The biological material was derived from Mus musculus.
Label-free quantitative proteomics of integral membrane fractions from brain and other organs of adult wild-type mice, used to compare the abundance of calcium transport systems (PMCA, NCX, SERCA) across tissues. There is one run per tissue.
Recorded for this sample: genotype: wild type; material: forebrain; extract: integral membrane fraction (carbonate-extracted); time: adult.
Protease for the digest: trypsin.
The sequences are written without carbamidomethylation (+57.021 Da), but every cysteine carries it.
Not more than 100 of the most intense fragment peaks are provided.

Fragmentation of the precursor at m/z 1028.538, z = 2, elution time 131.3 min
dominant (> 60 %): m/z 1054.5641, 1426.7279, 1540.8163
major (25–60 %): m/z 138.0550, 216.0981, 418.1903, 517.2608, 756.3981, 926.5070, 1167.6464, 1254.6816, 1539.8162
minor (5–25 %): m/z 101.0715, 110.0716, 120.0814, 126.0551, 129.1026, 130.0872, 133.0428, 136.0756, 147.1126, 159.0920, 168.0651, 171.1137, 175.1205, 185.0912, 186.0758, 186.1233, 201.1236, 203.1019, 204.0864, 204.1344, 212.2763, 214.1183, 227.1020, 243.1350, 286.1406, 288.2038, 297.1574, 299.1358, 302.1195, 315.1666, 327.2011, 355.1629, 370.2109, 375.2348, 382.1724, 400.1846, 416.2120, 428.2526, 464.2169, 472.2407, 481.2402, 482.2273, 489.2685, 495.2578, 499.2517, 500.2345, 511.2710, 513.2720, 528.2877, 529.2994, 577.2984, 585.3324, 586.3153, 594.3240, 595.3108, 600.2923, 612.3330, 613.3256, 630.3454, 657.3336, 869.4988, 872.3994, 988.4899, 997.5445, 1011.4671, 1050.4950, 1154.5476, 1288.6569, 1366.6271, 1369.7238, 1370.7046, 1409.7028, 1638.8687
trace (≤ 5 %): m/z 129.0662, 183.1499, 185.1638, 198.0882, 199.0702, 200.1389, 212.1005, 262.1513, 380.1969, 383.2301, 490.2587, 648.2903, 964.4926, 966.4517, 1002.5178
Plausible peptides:
- TTTNVLGDSLGAGIVEH[+15.9949]LSR: highly likely
Mods: oxidation on H17
Chemical formula: C86H146N26O32
Calculated mass: 2055.0596 Da
Source protein: Excitatory amino acid transporter 1 (Slc1a3, P56564)
Residues: 480-499
Precursor neutral mass: 2055.061 Da
Fragment ions:
1054.5641	y10+
1426.7279	y14+
1540.8163	y15+ M+1
1539.8162	y15+
926.5070	y8+
517.2608	b5+
1254.6816	y12+
756.3981	y6+
1167.6464	y11+
216.0981	internal TN
418.1903	b4+
175.1205	y1+
997.5445	y9+
315.1666	internal TNV
657.3336	y5+
400.1846	b4-H2O+
1369.7238	y13+
500.2345	b5-NH3+
203.1019	b2+
489.2685	a5+
499.2517	b5-H2O+
630.3454	b6+
612.3330	b6-H2O+
214.1183	internal NV
286.1406	b3-H2O+
186.1233	internal NV-CO
528.2877	y4+
382.1724	internal VEH[+15.9949]
110.0716	immonium H
185.0912	b2-H2O+
171.1137	internal LG
297.1574	internal TNV-H2O
201.1236	internal SL
375.2348	y3+
416.2120	internal TTNV
1409.7028	y14-NH3+
613.3256	b6-NH3+
1638.8687	y16+
495.2578	internal IVEH[+15.9949]
428.2526	internal TNVL
101.0715	internal GA-CO
327.2011	internal NVL
872.3994	b9-NH3+
1002.5178	b10+
262.1513	y2+
198.0882	internal TN-H2O
129.0662	internal GA